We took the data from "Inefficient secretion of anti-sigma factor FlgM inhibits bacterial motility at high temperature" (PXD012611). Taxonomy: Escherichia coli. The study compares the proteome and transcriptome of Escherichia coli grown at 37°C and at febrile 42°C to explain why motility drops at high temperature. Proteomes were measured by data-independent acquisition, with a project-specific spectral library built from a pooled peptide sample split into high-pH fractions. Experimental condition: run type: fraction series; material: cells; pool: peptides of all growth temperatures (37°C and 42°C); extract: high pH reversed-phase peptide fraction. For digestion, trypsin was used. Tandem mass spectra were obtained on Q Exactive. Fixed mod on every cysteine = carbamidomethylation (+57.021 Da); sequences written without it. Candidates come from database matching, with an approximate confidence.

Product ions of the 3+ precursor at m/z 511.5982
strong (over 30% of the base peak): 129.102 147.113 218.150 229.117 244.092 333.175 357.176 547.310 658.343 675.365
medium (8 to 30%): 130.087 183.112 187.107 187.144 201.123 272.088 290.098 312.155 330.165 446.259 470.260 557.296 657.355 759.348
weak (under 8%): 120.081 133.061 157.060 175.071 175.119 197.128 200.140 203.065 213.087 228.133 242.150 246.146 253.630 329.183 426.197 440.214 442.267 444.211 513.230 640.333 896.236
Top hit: IDQLSSDVQTLN[Deamidated]AK, probability 99%
Modified residues: deamidation on N12; Monoisotopic mass: 1531.7730 Da; Precursor mass error: -0.1 ppm; Intensity explained: 86%; Backbone bonds with an ion: 11 of 13; Species: Escherichia coli; Precursor neutral mass: 1531.773 Da; Residues the ladder does not order: I1-D2, S6-D7
What each peak is:
ion	m/z
b3+	357.176
y2+	218.150
y5+	547.310
internal DQ	244.092
y3+	333.175
y1-H2O+	129.102
y1+	147.113
y6-NH3+	658.343
y6+	675.365
b2+	229.117
y4+	446.259
a2+	201.123
y6-H2O+	657.355
b4+	470.260
b7+	759.348
y1-NH3+	130.087
internal SSD-H2O	272.088
internal SSD	290.098
internal TLN[Deamidated]	330.165
b5+	557.296
internal TLN[Deamidated]-H2O	312.155
internal QL	242.150
internal SS	175.071
y2-H2O+	200.140
internal SS-H2O	157.060
internal SD	203.065
a4+	442.267
internal VQ	228.133
a3+	329.183
internal DQLS	444.211